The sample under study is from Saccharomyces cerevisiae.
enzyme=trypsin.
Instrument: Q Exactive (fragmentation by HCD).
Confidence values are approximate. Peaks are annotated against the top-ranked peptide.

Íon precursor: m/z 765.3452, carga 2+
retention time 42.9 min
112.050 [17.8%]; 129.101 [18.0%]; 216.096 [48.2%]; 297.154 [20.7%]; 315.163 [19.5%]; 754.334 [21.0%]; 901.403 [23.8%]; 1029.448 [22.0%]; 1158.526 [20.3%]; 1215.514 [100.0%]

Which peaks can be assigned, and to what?
m/z 754.334: y6
m/z 901.403: y7 +F
m/z 1029.448: y8 +Q
m/z 1158.526: y9 +E
m/z 1215.514: y10 +G
m/z 216.096: b2 +NT
m/z 315.163: b3 +V
m/z 297.154: b3-H2O

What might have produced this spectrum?
NTVGEQFETDSFR
Conf.: 99%
Alternative assignments: none found

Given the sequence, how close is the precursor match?
Referenced to the computed m/z of 765.3470, the error is -2.3 ppm.

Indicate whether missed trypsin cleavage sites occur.
No, none.

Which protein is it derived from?
Eukaryotic initiation factor 4F subunit p150 (TIF4631, P39935), residues 792 to 804.